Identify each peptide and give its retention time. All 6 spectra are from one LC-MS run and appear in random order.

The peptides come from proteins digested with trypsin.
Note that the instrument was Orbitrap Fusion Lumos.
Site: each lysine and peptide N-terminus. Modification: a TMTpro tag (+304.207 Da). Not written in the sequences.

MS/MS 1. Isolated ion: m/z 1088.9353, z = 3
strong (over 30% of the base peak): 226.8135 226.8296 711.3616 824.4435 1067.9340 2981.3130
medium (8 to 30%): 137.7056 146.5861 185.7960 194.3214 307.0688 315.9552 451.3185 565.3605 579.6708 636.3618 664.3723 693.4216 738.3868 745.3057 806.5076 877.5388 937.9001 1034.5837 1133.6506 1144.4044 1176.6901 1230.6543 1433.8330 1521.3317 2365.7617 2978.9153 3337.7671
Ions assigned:
451.3185	y1 +K
565.3605	y2 +N
693.4216	y3 +Q
806.5076	y4 +L
877.5388	y5 +A
1176.6901	y8 +GIE
1433.8330	y11 +SGI
711.3616	b4
824.4435	b5 +I
1034.5837	b7 +PL
1133.6506	b8 +V
664.3723	b10^2 +HG
Ranked matches:
* SFGDIPLVHGM(ox)PFISGIGIEALQNK	0.99
Elution time: 88.7 minutes

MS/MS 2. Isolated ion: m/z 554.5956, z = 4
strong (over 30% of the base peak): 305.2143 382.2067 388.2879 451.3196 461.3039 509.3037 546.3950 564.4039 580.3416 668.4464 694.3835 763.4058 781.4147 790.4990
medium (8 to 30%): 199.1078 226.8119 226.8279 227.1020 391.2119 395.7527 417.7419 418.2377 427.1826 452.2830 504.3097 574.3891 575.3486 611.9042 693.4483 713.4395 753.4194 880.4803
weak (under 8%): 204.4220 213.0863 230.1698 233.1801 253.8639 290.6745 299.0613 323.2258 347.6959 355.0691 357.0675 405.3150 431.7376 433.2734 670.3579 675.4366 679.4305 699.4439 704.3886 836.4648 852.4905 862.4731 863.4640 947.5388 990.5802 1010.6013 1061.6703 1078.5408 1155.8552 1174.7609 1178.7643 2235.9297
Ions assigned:
451.3196	y1 +K
564.4039	y2 +I
693.4483	y3 +E
790.4990	y4 +P
395.7527	y4^2
611.9042	y5^2 +K
668.4464	y6^2 +L
452.2830	b1 +F
509.3037	b2 +G
580.3416	b3 +A
694.3835	b4 +N
781.4147	b5 +S
880.4803	b6 +V
713.4395	b8^2 +LK
546.3950	y2-H2O
675.4366	y3-H2O
763.4058	b5-H2O
862.4731	b6-H2O
863.4640	b6-NH3
753.4194	a5
852.4905	a6
199.1078	PE-CO internal
227.1020	PE internal
305.2143	intact tag
Ranked matches:
* FGANSVLKPEIK	0.99
Elution time: 71.2 minutes

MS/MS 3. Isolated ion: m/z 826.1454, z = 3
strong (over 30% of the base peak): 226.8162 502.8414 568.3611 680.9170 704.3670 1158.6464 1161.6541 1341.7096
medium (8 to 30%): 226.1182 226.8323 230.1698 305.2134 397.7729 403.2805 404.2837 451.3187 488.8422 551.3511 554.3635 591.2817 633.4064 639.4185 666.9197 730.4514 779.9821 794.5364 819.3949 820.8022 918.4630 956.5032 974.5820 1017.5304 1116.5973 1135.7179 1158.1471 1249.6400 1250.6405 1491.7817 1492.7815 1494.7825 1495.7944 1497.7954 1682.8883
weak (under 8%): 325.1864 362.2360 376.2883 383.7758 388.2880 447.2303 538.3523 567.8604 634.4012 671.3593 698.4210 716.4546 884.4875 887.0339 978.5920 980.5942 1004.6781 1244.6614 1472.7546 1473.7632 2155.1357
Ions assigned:
447.2303	y5
591.2817	y7 +GS
704.3670	y8 +L
819.3949	y9 +D
918.4630	y10 +V
1017.5304	y11 +V
1116.5973	y12 +V
1244.6614	y13 +Q
1341.7096	y14 +P
671.3593	y14^2
1472.7546	y15 +M
1682.8883	y17 +PL
362.2360	b1 +G
794.5364	b2 +K
397.7729	b2^2
1004.6781	b4 +PL
502.8414	b4^2
1135.7179	b5 +M
568.3611	b5^2
680.9170	b7^2 +PQ
730.4514	b8^2 +V
779.9821	b9^2 +V
887.0339	b11^2 +VD
226.1182	PQ internal
325.1864	PQV internal
305.2134	intact tag
1473.7632	y15 isotope
Ranked matches:
* GKPLMPQVVVDLGSGGTGR	0.99
Elution time: 77.2 minutes

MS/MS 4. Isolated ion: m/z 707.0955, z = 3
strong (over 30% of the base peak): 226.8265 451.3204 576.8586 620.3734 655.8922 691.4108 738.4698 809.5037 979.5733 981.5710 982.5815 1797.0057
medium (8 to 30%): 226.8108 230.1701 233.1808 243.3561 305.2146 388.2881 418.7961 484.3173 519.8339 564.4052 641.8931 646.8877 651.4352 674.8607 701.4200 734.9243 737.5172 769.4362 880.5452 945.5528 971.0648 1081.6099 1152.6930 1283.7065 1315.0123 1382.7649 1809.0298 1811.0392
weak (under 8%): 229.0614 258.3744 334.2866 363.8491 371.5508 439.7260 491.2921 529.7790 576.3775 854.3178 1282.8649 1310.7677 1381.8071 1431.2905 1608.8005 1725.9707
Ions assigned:
451.3204	y1 +K
564.4052	y2 +L
651.4352	y3 +S
738.4698	y4 +S
809.5037	y5 +A
880.5452	y6 +A
1081.6099	y8 +NS
1283.7065	y10 +MA
1382.7649	y11 +V
737.5172	b1 +K
418.7961	b2^2 +V
484.3173	b3^2 +M
519.8339	b4^2 +A
1152.6930	b5 +N
576.8586	b5^2
620.3734	b6^2 +S
1310.7677	b7 +A
655.8922	b7^2
1381.8071	b8 +A
691.4108	b8^2
734.9243	b9^2 +S
646.8877	b7-H2O^2
769.4362	b10-H2O^2
701.4200	prec-NH3^3
305.2146	intact tag
Ranked matches:
* KVMANSAASSLK	0.99
Elution time: 54.5 minutes

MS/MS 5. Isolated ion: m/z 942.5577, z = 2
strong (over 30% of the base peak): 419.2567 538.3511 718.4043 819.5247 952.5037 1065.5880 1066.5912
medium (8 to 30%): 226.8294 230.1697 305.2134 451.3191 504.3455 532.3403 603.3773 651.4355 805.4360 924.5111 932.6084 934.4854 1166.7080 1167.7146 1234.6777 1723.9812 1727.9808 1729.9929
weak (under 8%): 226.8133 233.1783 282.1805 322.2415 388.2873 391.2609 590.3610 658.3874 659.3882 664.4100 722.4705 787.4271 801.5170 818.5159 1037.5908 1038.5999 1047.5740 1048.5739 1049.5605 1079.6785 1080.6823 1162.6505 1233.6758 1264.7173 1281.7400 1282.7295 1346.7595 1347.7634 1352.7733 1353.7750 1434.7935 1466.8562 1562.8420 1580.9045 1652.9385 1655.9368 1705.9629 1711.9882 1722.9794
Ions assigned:
451.3191	y1 +K
538.3511	y2 +S
651.4355	y3 +L
722.4705	y4 +A
819.5247	y5 +P
932.6084	y6 +L
1079.6785	y7 +F
1166.7080	y8 +S
1281.7400	y9 +D
1352.7733	y10 +A
419.2567	b1 +N
532.3403	b2 +I
603.3773	b3 +A
718.4043	b4 +D
805.4360	b5 +S
952.5037	b6 +F
1065.5880	b7 +L
1162.6505	b8 +P
1233.6758	b9 +A
1346.7595	b10 +L
801.5170	y5-H2O
1264.7173	y9-NH3
787.4271	b5-H2O
934.4854	b6-H2O
1047.5740	b7-H2O
391.2609	a1
504.3455	a2
924.5111	a6
1037.5908	a7
282.1805	LPA internal
305.2134	intact tag
1038.5999	a7 isotope
1048.5739	b7-H2O isotope
1066.5912	b7 isotope
1080.6823	y7 isotope
1167.7146	y8 isotope
Ranked matches:
* NIADSFLPALSK	0.99
Elution time: 86.2 minutes

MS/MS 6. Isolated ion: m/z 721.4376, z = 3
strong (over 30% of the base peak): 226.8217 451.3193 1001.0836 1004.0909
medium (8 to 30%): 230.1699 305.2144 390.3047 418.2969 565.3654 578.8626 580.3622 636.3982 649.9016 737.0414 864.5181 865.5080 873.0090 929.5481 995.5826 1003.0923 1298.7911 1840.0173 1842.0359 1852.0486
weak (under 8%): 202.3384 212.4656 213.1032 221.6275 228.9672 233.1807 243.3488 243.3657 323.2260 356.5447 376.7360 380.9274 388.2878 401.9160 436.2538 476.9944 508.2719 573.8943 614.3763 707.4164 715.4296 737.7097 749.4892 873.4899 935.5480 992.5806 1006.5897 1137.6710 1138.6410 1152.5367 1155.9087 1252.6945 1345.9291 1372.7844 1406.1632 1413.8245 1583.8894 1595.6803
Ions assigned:
451.3193	y1 +K
580.3622	y2 +E
578.8626	y5^2 +SGK
614.3763	y6^2 +A
1298.7911	y7 +A
649.9016	y7^2
1413.8245	y8 +D
707.4164	y8^2
873.0090	y11^2 +FAL
418.2969	b1 +L
565.3654	b2 +F
636.3982	b3 +A
749.4892	b4 +L
864.5181	b5 +D
935.5480	b6 +A
1006.5897	b7 +A
390.3047	a1
715.4296	prec-H2O^3
305.2144	intact tag
Ranked matches:
* LFALDAASGKEK	0.99
Elution time: 74.0 minutes